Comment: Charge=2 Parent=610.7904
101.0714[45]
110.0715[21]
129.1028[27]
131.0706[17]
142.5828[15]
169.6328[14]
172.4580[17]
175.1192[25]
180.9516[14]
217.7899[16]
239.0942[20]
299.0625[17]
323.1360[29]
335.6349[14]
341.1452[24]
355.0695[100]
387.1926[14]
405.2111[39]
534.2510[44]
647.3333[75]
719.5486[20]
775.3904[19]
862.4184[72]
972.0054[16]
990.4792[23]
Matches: none found
Observed mass: 1219.566 Da

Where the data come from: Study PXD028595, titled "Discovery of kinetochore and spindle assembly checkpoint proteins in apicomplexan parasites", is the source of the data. Species: Plasmodium berghei anka. Conditions of this sample: strain: ANKA; extract: immunoprecipitation (on-bead digest). Instrument = Q Exactive HF.